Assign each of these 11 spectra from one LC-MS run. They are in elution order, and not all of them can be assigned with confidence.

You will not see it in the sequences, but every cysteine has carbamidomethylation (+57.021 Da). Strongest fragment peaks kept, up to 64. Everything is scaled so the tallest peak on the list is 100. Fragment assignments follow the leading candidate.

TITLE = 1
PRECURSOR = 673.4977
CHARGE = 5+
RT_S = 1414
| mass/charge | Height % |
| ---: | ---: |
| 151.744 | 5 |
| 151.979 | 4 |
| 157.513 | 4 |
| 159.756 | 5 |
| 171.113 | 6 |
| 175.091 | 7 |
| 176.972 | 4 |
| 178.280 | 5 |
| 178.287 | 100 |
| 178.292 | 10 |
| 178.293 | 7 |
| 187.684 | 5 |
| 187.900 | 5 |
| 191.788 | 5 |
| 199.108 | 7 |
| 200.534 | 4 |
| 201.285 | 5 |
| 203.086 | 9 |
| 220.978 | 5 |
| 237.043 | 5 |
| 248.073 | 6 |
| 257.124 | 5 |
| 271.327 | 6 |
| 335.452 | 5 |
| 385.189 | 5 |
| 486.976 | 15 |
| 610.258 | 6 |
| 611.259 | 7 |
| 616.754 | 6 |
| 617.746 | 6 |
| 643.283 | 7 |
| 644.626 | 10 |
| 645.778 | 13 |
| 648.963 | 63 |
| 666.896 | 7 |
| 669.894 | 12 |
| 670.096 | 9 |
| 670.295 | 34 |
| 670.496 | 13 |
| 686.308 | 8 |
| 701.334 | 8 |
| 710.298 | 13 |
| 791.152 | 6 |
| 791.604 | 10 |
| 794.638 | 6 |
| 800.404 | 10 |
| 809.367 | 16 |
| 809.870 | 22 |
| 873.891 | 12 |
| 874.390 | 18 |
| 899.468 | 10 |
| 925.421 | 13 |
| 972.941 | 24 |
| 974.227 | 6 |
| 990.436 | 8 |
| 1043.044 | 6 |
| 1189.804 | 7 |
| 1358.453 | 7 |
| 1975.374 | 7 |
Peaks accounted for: no ion series assigned
Sequence: no peptide assigned

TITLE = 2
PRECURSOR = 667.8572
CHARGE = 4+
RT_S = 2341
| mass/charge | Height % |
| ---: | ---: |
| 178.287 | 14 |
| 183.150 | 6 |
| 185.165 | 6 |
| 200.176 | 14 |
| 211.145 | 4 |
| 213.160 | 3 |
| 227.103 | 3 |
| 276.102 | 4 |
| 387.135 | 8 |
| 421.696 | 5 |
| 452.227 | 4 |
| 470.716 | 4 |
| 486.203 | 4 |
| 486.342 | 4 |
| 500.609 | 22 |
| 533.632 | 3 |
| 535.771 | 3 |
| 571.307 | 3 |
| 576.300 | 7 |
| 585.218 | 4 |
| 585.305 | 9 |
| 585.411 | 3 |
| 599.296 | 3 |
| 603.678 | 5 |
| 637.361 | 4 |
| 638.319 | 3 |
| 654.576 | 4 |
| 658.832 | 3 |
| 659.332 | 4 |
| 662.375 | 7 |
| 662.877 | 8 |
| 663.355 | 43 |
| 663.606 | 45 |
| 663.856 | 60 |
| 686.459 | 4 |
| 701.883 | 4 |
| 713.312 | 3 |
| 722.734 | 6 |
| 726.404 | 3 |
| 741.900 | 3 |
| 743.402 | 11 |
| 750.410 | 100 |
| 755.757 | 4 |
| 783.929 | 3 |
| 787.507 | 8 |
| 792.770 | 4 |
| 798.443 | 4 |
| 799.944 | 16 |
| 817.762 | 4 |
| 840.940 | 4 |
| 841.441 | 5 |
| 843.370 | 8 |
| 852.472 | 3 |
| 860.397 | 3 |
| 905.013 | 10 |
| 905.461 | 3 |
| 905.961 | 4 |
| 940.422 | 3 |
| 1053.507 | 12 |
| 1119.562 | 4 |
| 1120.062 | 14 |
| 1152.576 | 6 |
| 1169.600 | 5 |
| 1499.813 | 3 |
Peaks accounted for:
int(PL-28): 183.15
int(LV-28): 185.17
int(PL): 211.15
int(LV): 213.16
int(PE): 227.10
b2: 276.10
b3-17: 387.14
b8-18^2: 421.70
b9-17^2: 470.72
b4-17: 486.20
y4: 486.34
y13^3: 500.61
y14^3: 533.63
b10^2: 535.77
b11-18^2: 576.30
int(PEEND): 585.22
b11^2: 585.31
y5: 585.41
y16^3: 603.68
y11^2: 637.36
p-18^4: 663.36
p-17^4: 663.61
p-17^4+i: 663.86
y6: 686.46
y12^2: 701.88
int(PEENDK): 713.31
y20^3: 722.73
y13-17^2: 741.90
y13^2: 750.41
y21^3: 755.76
y7: 787.51
y22^3: 798.44
y14^2: 799.94
b8-17: 843.37
b8: 860.40
y16^2: 905.01
b9-17: 940.42
b10-17: 1053.51
b11-17: 1152.58
b11: 1169.60
y13: 1499.81
Sequence: QM(+15.99)QVGGKDPLVPEENDKTTVIALR(+14.02), 85%
Mods: oxidation on M2 and methylation on R24; Chemical formula: C114H194N32O39S; Bonds covered: 12 of 23; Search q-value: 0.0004; Order taken from the database: Q1-M2, G5-D8, P9-L10, E14-K17, I21-R24

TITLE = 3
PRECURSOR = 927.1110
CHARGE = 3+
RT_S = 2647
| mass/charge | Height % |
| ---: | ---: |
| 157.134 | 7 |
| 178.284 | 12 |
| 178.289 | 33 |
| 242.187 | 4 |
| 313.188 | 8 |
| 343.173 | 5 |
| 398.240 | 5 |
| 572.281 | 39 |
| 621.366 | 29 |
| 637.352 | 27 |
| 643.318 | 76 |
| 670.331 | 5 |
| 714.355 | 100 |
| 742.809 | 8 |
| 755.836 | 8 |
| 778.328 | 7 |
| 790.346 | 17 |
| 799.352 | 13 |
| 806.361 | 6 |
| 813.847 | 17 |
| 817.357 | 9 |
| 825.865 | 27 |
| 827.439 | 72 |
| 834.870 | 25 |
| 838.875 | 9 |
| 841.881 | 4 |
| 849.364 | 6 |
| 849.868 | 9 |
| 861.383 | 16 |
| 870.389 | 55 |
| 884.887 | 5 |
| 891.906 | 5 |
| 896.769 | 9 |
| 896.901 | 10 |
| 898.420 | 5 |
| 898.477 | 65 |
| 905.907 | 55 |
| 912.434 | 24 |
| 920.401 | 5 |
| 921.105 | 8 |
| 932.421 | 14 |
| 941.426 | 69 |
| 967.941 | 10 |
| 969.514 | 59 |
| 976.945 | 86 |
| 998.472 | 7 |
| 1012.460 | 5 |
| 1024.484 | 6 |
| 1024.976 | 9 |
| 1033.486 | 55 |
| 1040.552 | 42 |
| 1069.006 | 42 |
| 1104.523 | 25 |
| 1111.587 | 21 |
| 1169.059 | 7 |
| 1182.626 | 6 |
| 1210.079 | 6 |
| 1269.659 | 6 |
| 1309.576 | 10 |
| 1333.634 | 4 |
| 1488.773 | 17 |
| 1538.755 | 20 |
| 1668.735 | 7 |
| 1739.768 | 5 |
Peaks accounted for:
a2: 157.13
b3: 313.19
y3: 343.17
y6: 643.32
y7: 714.36
b13^2: 755.84
b14-18^2: 790.35
b14^2: 799.35
b15-18^2: 825.87
y8: 827.44
b15^2: 834.87
b16-18^2: 861.38
b16^2: 870.39
b17-18^2: 896.90
y9: 898.48
b17^2: 905.91
p-18^3: 921.11
b18-18^2: 932.42
b18^2: 941.43
b19-18^2: 967.94
y10: 969.51
b19^2: 976.95
b20-18^2: 1024.48
b20-17^2: 1024.98
b20^2: 1033.49
y11: 1040.55
b21^2: 1069.01
b22^2: 1104.52
y12: 1111.59
y13: 1182.63
b24-18^2: 1210.08
y14: 1269.66
b15: 1668.74
b16: 1739.77
Sequence: LAQMQQLSHQDDDSAAAAALAAQTGE(-18.01)R, 65%; LAQMQQLSHQDDDSAAAAALAAQT(-18.01)GER, 15%
Same sequence; the site is what is uncertain.

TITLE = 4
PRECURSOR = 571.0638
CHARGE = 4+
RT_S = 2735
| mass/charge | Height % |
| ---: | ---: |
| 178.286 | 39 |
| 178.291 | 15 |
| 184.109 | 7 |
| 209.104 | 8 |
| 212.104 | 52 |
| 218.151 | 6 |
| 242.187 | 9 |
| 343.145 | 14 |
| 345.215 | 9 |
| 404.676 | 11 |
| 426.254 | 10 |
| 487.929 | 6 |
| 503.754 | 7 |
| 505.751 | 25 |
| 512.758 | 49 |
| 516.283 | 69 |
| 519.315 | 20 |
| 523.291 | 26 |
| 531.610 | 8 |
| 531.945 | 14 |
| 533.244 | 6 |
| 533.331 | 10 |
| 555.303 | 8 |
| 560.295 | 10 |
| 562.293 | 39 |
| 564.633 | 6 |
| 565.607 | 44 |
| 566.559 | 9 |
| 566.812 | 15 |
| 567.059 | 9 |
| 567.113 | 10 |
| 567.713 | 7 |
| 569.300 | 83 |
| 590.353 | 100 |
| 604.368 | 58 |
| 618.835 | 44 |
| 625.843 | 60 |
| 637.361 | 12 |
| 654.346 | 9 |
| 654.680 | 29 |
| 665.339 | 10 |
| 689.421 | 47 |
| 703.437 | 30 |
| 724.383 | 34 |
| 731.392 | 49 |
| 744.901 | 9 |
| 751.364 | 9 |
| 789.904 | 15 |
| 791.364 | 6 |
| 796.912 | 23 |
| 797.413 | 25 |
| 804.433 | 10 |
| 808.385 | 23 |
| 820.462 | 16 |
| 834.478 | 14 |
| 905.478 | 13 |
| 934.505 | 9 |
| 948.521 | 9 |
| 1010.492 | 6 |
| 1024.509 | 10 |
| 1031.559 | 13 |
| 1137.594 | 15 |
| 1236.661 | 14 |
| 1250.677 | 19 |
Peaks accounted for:
int(PN-28): 184.11
b2: 209.10
int(PN): 212.10
y2: 218.15
int(PNM): 343.15
y7^2: 345.22
b14^3: 487.93
b10-18^2: 503.75
b10^2: 512.76
y10^2: 516.28
y5: 519.32
b15^3: 531.61
b15^3+i: 531.95
b11-18^2: 560.30
b16^3: 564.63
p-18^4: 566.56
p-17^4: 566.81
p-17^4+i: 567.06
b11^2: 569.30
y6: 590.35
b12^2: 625.84
y7: 689.42
b14^2: 731.39
b15^2: 796.91
b15^2+i: 797.41
y8: 820.46
y9: 934.51
b10: 1024.51
y10: 1031.56
b11: 1137.59
b12: 1250.68
Sequence: AHVKGE(+14.02)STEALLPNMVATSLAK, 20%; AHVKGESTE(+14.02)ALLPNMVATSLAK, 20%
Same sequence; the site is what is uncertain.

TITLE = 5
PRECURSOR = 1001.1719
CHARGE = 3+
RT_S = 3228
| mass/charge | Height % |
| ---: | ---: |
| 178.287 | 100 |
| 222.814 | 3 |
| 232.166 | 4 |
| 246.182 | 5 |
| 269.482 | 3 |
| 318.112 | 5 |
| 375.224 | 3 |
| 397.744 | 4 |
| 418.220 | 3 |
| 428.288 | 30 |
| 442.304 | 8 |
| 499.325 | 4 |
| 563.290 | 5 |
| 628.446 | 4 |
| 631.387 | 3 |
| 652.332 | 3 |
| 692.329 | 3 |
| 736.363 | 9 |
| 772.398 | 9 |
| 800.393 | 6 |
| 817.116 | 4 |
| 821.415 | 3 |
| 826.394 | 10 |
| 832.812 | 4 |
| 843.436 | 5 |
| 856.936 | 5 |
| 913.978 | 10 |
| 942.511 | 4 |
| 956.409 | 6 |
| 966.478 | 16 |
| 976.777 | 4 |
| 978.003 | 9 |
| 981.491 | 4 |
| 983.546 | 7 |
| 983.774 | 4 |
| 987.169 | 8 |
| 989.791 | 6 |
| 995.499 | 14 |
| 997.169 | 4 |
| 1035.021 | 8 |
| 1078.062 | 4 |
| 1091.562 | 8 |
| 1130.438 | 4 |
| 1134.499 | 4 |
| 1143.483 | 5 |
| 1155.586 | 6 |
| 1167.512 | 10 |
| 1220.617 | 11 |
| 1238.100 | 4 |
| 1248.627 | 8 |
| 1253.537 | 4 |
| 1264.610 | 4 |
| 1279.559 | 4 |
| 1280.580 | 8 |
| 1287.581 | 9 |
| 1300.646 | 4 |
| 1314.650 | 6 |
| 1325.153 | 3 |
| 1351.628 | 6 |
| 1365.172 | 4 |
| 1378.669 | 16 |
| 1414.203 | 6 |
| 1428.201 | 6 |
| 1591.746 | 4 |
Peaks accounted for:
y2: 246.18
int(EGM): 318.11
y3: 375.22
y5: 563.29
y6: 692.33
b13^2: 736.36
b14^2: 800.39
b15^2: 856.94
b17^2: 978.00
p-17^3: 995.50
b18^2: 1035.02
b19^2: 1091.56
b20^2: 1155.59
b22^2: 1248.63
b24^2: 1378.67
y25-18^2: 1414.20
b25^2: 1428.20
Sequence: RAVIE(+14.02)SENSAERDQLLENLQEGMEVK, 10%; RAVIESE(+14.02)NSAERDQLLENLQEGMEVK, 10%; RAVIESENSAE(+14.02)RDQLLENLQEGMEVK, 10%
Same sequence; the site is what is uncertain.

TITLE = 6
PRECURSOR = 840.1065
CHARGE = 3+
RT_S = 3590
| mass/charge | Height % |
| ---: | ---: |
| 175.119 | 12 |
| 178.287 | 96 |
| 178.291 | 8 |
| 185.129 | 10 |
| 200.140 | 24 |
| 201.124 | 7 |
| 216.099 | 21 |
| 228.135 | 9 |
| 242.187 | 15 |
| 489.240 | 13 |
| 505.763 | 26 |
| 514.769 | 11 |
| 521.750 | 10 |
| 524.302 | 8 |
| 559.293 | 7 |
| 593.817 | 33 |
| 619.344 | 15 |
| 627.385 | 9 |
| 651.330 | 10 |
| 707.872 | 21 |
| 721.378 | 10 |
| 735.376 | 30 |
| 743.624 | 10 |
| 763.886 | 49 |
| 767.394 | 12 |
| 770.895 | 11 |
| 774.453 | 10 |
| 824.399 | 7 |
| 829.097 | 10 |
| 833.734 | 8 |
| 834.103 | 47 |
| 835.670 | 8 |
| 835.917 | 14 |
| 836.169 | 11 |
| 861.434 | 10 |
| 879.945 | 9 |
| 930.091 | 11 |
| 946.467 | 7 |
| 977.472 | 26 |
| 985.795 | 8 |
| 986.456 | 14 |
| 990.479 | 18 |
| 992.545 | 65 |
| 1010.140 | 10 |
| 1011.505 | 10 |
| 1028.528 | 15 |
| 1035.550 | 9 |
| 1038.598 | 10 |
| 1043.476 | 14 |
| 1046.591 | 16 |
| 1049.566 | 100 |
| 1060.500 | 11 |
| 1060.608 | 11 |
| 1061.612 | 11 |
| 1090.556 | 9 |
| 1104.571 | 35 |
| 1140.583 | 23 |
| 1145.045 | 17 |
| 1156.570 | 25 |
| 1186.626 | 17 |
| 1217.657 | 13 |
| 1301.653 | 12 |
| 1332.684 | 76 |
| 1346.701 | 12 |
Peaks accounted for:
y1: 175.12
int(IS): 201.12
int(TN): 216.10
y10^2: 593.82
y5: 619.34
b5: 627.39
y11^2: 651.33
y12^2: 707.87
b12^2: 735.38
b13^2: 763.89
b6: 774.45
p-18^3: 834.10
y16^2: 946.47
y8: 992.55
y9: 1049.57
b9: 1104.57
y10: 1186.63
b10: 1217.66
y11: 1301.65
b11: 1332.68
Sequence: RIE(+14.02)TLFTNDLDHGPYISE(+14.02)TLR, 25%; R(+14.02)IETLFTNDLDHGPYISE(+14.02)TLR, 15%
Same sequence; the site is what is uncertain.

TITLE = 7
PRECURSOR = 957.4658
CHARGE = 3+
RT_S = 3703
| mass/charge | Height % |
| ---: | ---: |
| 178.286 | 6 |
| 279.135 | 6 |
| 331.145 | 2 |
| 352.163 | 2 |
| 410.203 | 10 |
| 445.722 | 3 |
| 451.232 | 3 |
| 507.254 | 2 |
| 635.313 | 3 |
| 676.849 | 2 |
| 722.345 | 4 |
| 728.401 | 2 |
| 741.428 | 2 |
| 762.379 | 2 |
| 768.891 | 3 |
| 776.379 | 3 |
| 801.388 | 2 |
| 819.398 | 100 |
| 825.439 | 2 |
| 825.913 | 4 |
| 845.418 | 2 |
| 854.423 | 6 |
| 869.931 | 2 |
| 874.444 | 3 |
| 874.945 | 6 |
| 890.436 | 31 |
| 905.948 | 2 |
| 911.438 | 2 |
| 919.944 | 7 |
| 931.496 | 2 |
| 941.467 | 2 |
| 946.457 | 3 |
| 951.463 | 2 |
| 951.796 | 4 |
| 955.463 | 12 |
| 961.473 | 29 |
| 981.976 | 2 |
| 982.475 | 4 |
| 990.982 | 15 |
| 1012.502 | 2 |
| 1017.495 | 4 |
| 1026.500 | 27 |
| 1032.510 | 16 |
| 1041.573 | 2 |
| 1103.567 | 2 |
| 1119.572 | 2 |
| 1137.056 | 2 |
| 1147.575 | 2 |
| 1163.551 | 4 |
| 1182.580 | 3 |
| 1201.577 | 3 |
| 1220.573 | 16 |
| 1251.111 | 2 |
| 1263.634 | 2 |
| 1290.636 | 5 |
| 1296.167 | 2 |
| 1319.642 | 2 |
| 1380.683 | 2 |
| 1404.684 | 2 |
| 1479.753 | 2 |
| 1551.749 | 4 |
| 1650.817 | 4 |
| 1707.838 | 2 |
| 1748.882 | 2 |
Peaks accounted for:
int(GMAA): 331.15
b4-18: 352.16
y9^2: 410.20
y10^2: 445.72
b5-18: 451.23
y5: 507.25
y7: 635.31
y8: 722.35
b15^2: 776.38
y9-18: 801.39
y9: 819.40
b16^2: 825.91
b17-18^2: 845.42
b17^2: 854.42
y10: 890.44
b18-17^2: 911.44
b18^2: 919.94
b19-18^2: 946.46
p-18^3: 951.46
p-17^3: 951.80
b19^2: 955.46
y11: 961.47
b20-18^2: 981.98
b20-17^2: 982.48
b20^2: 990.98
b21-18^2: 1017.50
b21^2: 1026.50
y12: 1032.51
y24^2: 1137.06
b11: 1147.58
y13: 1163.55
b25^2: 1182.58
y25^2: 1201.58
y14: 1220.57
y26^2: 1251.11
b12: 1290.64
y15: 1319.64
b14: 1404.68
b15: 1551.75
b16: 1650.82
b17: 1707.84
Sequence: GNPTVEAEVHLE(+14.02)GGFVGMAAAPSGASTGSR, 70%; GNPTVEAE(+14.02)VHLEGGFVGMAAAPSGASTGSR, 20%
Same sequence; the site is what is uncertain.

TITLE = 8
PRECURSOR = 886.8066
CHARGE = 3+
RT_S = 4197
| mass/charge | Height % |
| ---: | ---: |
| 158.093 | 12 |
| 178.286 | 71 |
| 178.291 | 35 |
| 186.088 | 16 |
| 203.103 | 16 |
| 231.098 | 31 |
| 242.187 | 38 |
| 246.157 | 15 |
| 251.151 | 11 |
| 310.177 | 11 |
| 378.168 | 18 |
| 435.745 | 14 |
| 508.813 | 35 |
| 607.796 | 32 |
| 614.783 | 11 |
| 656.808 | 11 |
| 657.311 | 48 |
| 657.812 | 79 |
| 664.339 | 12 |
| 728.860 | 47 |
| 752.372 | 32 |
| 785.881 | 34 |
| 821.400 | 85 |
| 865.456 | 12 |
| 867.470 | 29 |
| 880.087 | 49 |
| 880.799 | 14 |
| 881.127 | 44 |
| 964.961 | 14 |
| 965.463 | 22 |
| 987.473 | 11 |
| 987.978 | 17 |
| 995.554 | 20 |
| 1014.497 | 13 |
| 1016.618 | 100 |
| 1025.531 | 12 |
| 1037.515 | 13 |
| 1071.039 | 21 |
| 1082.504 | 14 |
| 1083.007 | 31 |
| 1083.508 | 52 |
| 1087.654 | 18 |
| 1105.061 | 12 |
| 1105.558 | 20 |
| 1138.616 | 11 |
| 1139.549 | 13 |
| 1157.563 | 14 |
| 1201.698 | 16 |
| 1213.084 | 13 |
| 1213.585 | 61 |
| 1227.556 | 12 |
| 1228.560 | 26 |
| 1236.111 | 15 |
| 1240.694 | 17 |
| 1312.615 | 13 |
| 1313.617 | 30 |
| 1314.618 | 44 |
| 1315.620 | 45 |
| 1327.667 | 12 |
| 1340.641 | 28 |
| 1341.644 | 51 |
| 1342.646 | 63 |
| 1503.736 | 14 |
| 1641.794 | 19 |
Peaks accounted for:
y2-18: 242.19
b2: 251.15
y9^2: 508.81
b10^2: 607.80
b11^2: 664.34
b12^2: 728.86
b13^2: 785.88
b14^2: 821.40
p-17^3: 880.80
p-17^3+i: 881.13
y9: 1016.62
y10: 1087.65
b19-18^2: 1105.56
b9-18: 1139.55
b9: 1157.56
y11: 1201.70
b11: 1327.67
b14: 1641.79
Sequence: IHYREEITDGLENAPQTFIGLLK via the M+1 peak, 90%
Mods: none; Chemical formula: C120H189N31O37; Bonds covered: 7 of 22; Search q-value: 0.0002; Order taken from the database: I1-H2, Y3-D9, P15-K23

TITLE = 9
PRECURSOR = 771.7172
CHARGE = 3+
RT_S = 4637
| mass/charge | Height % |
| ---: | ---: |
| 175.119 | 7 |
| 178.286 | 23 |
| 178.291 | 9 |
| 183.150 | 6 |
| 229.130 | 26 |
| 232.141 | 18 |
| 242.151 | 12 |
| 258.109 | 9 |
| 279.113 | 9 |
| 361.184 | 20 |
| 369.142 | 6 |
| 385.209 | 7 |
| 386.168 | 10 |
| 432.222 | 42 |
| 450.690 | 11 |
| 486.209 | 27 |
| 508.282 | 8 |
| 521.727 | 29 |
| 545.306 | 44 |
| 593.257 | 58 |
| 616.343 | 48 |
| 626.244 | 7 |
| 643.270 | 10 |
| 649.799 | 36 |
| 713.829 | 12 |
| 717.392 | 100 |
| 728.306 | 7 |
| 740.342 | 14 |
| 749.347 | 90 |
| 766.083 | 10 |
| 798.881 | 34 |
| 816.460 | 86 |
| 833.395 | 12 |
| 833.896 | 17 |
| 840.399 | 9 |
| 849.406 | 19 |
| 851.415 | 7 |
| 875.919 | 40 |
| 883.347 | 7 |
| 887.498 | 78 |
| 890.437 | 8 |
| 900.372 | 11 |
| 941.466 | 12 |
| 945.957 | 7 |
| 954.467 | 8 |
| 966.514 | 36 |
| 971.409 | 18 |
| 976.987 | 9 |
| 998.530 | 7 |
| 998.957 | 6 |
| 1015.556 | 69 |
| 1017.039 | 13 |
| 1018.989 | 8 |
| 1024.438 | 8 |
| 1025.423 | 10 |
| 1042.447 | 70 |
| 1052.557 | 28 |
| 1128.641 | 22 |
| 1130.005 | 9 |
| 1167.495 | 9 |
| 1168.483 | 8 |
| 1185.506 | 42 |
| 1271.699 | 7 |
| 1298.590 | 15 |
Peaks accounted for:
y1: 175.12
y2: 232.14
int(LQ): 242.15
b2: 258.11
y3: 361.18
b3-17: 369.14
int(E(+14.02)LQ): 385.21
b3: 386.17
y4: 432.22
y10^2: 508.28
y5: 545.31
y6: 616.34
b5-17: 626.24
b5: 643.27
y7: 717.39
y8: 816.46
b7-17: 883.35
y9: 887.50
b7: 900.37
b8: 971.41
y10-17: 998.53
y10: 1015.56
b9-18: 1024.44
b9-17: 1025.42
b9: 1042.45
y11: 1128.64
b10-18: 1167.50
b10-17: 1168.48
b10: 1185.51
y12: 1271.70
b11: 1298.59
Sequence: QEQQEQEAAE(+14.02)LQAVTAIAEGR, 90%
Mods: methylation on E10; Chemical formula: C95H157N29O38; Bonds covered: 17 of 20; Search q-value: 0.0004; Order taken from the database: Q1-E2, Q4-E5, Q6-E7

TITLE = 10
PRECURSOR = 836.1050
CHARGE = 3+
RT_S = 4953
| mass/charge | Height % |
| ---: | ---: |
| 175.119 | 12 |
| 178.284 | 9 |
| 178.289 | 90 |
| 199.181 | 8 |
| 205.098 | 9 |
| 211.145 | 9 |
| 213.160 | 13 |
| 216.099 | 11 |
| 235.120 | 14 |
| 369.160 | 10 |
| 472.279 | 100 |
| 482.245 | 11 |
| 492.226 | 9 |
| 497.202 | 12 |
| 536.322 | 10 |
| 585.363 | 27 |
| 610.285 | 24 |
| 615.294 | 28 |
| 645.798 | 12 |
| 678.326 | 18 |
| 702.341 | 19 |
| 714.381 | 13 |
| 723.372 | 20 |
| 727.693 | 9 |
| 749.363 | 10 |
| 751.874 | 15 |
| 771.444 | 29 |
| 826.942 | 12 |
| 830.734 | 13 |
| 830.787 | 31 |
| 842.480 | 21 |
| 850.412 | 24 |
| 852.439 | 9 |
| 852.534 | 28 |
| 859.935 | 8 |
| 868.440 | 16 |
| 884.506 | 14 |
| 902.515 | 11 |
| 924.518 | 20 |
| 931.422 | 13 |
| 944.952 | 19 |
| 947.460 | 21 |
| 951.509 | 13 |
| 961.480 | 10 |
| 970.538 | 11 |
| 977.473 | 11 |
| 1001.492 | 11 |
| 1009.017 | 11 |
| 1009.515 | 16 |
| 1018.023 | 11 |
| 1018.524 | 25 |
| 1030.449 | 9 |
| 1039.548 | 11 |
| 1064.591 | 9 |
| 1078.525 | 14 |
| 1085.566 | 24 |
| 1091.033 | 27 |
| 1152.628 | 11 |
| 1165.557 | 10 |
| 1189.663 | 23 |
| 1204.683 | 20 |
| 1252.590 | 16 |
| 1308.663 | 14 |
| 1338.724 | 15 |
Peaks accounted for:
y4: 472.28
b5: 536.32
y5: 585.36
y6: 771.44
y7: 842.48
b7: 852.44
b15-17^2: 859.94
b15^2: 868.44
b8: 951.51
b16^2: 961.48
y8: 970.54
b17-18^2: 1009.02
b17-17^2: 1009.52
b17^2: 1018.02
b17^2+i: 1018.52
b9: 1064.59
y9: 1085.57
b11: 1308.66
Sequence: AIHTLW(+15.99)NVLDELDQAWLPVEK, 70%

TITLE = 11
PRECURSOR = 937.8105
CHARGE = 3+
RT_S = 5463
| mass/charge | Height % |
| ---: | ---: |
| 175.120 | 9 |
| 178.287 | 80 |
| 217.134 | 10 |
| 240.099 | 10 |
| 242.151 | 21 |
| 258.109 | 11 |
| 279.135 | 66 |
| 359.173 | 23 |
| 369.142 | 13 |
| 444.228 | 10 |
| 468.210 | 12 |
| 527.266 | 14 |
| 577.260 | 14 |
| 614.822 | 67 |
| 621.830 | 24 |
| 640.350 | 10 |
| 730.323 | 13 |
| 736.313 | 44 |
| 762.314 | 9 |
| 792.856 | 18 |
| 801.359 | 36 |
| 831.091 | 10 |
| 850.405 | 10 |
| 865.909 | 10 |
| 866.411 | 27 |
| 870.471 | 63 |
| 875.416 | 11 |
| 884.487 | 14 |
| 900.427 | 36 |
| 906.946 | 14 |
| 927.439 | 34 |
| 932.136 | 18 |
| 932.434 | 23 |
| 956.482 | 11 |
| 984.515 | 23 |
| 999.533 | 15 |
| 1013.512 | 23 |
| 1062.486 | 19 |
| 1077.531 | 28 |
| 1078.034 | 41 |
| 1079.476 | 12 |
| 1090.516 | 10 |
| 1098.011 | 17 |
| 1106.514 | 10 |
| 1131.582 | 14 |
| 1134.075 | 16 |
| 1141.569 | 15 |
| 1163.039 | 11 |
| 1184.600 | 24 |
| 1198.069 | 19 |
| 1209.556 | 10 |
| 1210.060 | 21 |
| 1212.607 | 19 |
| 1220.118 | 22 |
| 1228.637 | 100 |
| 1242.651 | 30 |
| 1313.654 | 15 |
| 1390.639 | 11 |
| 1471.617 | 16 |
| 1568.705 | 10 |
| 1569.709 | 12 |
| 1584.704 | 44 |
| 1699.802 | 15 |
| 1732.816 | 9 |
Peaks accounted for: no ion series assigned
Sequence: none found

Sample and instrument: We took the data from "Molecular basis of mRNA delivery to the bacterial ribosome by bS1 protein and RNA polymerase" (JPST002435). The analysed material came from Escherichia coli. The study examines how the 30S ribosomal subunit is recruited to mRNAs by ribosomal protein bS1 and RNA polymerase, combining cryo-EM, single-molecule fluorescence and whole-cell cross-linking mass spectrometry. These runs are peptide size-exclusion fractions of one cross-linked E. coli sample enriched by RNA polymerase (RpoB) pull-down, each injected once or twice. Recorded for this sample: fraction: peptide SEC fraction 7. Digestion: trypsin. The instrument in this experiment was Orbitrap Fusion Lumos; ions were fragmented by HCD.